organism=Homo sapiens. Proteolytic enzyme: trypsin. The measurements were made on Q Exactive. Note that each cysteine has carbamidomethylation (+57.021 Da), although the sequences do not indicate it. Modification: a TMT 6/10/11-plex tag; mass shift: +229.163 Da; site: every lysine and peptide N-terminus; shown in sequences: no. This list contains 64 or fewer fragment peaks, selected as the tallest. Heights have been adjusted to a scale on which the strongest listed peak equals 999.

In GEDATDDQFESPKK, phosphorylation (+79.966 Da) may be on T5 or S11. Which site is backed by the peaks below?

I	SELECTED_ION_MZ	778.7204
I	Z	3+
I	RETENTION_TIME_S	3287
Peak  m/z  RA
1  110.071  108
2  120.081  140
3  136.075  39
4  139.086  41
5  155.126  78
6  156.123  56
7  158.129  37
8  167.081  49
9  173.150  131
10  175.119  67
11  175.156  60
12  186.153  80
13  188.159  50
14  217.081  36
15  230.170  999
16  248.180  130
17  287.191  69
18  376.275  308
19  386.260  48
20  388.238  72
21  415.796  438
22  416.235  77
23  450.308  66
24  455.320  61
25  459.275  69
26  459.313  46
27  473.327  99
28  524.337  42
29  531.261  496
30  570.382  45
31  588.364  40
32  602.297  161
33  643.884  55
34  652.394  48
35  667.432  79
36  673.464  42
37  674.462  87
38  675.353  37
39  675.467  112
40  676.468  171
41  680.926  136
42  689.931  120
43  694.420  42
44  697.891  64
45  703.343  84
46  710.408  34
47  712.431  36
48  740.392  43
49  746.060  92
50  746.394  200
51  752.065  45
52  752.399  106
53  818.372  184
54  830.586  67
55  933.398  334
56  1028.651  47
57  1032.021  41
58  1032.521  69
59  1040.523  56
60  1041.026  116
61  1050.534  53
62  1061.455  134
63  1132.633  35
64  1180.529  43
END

The modification is located at S11, i.e. GEDATDDQFES(ph)PKK. S11 fits b6 at 818.372, b7 at 933.398 and b8 at 1061.455; the alternative, T5, fails to.

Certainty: 99%
Fragment assignments: 376.28 -> y1; 830.59 -> y3; 415.80 -> y3^2; 287.19 -> b1; 416.24 -> b2; 531.26 -> b3; 602.30 -> b4; 703.34 -> b5; 818.37 -> b6; 933.40 -> b7; 1061.46 -> b8; 450.31 -> y4-H3PO4^2; 1028.65 -> y5-H3PO4; 588.36 -> y6-H3PO4^2; 652.39 -> y7-H3PO4^2; 388.24 -> a2; 675.35 -> a5; 746.06 -> p-H3PO4^3; 217.08 -> TD internal; 455.32 -> PK internal; 120.08 -> immonium F; 230.17 -> intact tag; 746.39 -> p-H3PO4^3 13C